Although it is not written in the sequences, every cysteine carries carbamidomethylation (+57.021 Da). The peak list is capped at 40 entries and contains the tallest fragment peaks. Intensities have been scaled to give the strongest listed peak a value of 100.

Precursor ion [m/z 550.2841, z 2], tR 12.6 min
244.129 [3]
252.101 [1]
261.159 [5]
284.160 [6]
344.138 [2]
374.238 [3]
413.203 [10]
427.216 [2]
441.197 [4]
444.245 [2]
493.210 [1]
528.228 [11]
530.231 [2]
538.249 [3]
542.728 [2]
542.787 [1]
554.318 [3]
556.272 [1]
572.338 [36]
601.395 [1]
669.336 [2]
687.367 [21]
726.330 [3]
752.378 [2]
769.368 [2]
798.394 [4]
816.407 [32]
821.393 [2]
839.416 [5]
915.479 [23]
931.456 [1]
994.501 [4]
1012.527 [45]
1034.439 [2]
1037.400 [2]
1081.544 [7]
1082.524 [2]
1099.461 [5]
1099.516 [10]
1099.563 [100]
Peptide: SPVEDPTLNK
Confidence: confident, 99%
Not ruled out: nothing close
Mods: none; Elemental formula: C47H78N12O18; Mass error: -1.9 ppm; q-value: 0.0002; Organism: Akkermansia muciniphila; Termini: one end was not made by the enzyme; Stretches of unproven order: P6-T7, N9-K10
Matched peaks:
y2-NH3: 244.129
y2: 261.159
b3: 284.160
y3: 374.238
b4: 413.203
int DPTL: 427.216
int PVED: 441.197
b5: 528.228
int PVEDP: 538.249
y5: 572.338
y6: 687.367
b7: 726.330
y7-H2O: 798.394
y7: 816.407
b8-H2O: 821.393
b8: 839.416
y8: 915.479
y9: 1012.527
precursor: 1099.563

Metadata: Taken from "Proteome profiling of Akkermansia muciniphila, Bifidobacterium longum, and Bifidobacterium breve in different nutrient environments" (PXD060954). Organism: Akkermansia muciniphila ATCC BAA-835. Cell pellets lysed in 8 M urea, reduced, FASP alkylation and trypsin digestion, C18 ZipTip desalting; nanoElute C18 (25 cm Aurora) separation on a timsTOF Pro in positive DDA-PASEF mode; spectral counting (NSAF) quantification. Experimental condition: strain: ATCC BAA-835; treatment: monoculture; medium: BHI base medium; material: cell pellet; time: 24 h. The enzyme used for digestion was trypsin. Source instrument: timsTOF Pro.